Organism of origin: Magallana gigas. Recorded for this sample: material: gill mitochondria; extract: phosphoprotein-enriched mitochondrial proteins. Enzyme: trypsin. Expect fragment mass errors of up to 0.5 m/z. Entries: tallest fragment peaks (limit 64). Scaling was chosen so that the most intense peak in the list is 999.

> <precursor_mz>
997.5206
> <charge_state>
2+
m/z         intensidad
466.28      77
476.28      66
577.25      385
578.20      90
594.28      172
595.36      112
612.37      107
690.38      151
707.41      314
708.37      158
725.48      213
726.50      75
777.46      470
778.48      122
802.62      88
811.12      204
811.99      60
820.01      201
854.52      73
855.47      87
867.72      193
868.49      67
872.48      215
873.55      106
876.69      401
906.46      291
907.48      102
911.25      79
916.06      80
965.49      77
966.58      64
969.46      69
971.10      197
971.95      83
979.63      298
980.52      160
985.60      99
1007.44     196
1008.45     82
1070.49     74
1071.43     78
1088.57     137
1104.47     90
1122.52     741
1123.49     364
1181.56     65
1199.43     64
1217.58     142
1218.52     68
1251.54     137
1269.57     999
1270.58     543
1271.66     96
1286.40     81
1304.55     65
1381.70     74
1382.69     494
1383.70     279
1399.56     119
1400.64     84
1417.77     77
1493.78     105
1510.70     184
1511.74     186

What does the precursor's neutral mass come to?
1993.027 Da, where the mass equals 2 times (m/z − 1.00728).

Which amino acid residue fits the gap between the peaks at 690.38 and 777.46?
Here the gap is 87.08, a match for serine (S) with its residue mass of 87.03.

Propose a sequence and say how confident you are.
1. EILQQLFDTESITDTLK - secure

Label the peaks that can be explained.
476.28 [y4], 577.25 [y5], 690.38 [y6], 777.46 [y7], 906.46 [y8], 1007.44 [y9], 1122.52 [y10], 1269.57 [y11], 1382.69 [y12], 1510.70 [y13], 820.01 [y14^2+], 876.69 [y15^2+], 612.37 [b5], 725.48 [b6], 872.48 [b7], 1088.57 [b9], 1217.58 [b10], 1304.55 [b11], 1417.77 [b12], 1493.78 [y13-17], 466.28 [b4-18], 594.28 [b5-18], 707.41 [b6-18], 854.52 [b7-18], 855.47 [b7-17], 969.46 [b8-18], 1070.49 [b9-18], 1071.43 [b9-17], 578.20 [y5 isotope], 726.50 [b6 isotope], 778.48 [y7 isotope], 873.55 [b7 isotope], 907.48 [y8 isotope], 1008.45 [y9 isotope], 1123.49 [y10 isotope], 1218.52 [b10 isotope], 1270.58 [y11 isotope], 1383.70 [y12 isotope], 1511.74 [y13 isotope]